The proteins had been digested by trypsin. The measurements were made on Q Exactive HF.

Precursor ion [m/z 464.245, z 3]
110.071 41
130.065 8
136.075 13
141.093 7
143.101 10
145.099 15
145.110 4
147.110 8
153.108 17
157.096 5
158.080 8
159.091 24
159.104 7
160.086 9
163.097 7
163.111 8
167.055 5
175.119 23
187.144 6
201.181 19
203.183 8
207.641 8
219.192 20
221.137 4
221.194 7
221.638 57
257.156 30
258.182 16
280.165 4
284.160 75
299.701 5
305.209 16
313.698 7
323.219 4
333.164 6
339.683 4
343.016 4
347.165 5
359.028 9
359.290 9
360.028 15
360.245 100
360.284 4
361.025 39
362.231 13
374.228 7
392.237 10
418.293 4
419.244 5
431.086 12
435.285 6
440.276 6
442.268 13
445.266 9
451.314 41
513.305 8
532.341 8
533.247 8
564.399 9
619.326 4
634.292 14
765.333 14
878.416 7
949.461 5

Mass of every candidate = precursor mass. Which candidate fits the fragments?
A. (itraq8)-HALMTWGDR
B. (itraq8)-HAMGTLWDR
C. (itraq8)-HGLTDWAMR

(A)
Matched b and y ions: 12 for A, 7 for B and 4 for C.

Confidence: near certain, 99%
Matched peaks:
221.638: b(1) 2+
110.071: immonium H
257.156: b(2) 2+
159.091: immonium W
175.119: y(1)
305.209: whole tag
765.333: y(6)
634.292: y(5)
442.268: b(1)
513.305: b(2)
533.247: y(4)
878.416: y(7)
313.698: b(3) 2+
347.165: y(3)
949.461: y(8)